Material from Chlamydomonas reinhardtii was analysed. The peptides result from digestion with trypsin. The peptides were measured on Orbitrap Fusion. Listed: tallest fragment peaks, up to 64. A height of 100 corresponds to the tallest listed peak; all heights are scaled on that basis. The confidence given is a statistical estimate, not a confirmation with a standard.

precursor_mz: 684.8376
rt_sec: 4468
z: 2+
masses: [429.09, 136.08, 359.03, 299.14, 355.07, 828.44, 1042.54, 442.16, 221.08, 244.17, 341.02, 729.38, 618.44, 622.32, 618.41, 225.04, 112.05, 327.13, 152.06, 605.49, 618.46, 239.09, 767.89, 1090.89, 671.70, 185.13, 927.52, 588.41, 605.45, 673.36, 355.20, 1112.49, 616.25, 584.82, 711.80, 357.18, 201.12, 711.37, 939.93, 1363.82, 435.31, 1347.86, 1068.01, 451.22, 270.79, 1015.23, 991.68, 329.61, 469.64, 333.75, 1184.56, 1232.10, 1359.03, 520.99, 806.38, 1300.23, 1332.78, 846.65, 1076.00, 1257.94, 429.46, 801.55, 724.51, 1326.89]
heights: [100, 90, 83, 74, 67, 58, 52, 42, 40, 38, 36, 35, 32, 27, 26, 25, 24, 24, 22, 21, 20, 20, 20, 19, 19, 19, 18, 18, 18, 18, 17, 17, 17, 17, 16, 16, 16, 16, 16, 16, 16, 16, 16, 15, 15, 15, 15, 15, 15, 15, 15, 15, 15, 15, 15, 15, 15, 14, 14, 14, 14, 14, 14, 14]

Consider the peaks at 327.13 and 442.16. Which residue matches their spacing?
Delta = 115.03; match: aspartate (D) (residue mass 115.03).

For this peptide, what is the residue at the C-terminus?
Lysine, i.e. K.

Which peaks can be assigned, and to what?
{"136.08": "Imm-Y", "244.17": "y2", "299.14": "a2", "327.13": "b2", "355.20": "y3-H2O", "357.18": "int(VQE)", "442.16": "b3", "711.37": "y6-H2O", "729.38": "y6", "828.44": "y7", "927.52": "y8", "1042.54": "y9"}

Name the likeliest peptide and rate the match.
1. YYDVVQEVEPK 99%

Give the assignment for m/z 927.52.
The ion observed at m/z 927.52 is y8. It represents the last 8 residues (VVQEVEPK), charge 1+.